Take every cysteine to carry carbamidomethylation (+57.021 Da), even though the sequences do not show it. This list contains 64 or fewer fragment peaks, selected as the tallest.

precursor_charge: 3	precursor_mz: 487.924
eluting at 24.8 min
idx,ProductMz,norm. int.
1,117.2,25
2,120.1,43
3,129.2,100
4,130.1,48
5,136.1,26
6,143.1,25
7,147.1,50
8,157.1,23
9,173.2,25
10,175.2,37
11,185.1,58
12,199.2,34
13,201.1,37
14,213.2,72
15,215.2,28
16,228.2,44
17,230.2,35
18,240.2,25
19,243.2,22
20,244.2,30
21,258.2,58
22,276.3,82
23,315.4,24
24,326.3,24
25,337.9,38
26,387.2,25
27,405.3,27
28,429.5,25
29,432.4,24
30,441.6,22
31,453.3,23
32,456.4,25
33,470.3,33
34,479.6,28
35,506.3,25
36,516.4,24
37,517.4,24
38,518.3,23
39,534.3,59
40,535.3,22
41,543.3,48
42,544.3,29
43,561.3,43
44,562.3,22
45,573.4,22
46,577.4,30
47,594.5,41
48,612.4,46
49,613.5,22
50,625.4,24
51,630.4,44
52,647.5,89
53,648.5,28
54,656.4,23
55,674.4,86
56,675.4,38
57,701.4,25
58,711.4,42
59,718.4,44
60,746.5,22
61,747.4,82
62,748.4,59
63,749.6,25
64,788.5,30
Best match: KTFPSINPATEEK 99%
Modified residues: none; Molecular formula: C65H104N16O22; Theoretical neutral mass: 1460.7511 Da; Explained intensity: 24%; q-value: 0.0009; From protein: Aldehyde dehydrogenase domain-containing protein (A0A913Y784); Taxon: Exaiptasia diaphana; Neutral mass: 1460.750 Da; Residues whose order the peaks leave open: K1-T2, F3-S5, I6-N7
Assignments: 147.1 -> y_1; 276.3 -> y_2; 405.3 -> y_3; 506.3 -> y_4; 577.4 -> y_5; 230.2 -> b_2; 561.3 -> b_5; 788.5 -> b_7; 387.2 -> y_3-H2O; 337.9 -> b_6++ or y_6++; 543.3 -> y_10++ or b_5-H2O; 674.4 -> y_6 or b_6; 120.1 -> immonium F

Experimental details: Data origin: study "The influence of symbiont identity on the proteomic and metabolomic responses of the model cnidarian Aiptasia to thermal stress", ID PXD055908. The biological source of the sample is Exaiptasia diaphana. The study asks how the identity of the dinoflagellate symbiont (native Breviolum minutum versus non-native Symbiodinium microadriaticum or Durusdinium trenchii) shapes the host proteome and metabolome response of the anemone Aiptasia to heat stress. Inoculated anemones were kept at control temperature or ramped to 32 °C, with 5 replicate jars per symbiont and temperature, and the host fraction was analysed. Experimental condition: material: host tissue fraction (symbionts removed). Digestion: trypsin. Spectra from Orbitrap Fusion Lumos, fragmentation method HCD. The fragment scans are low resolution (about ±0.5 m/z).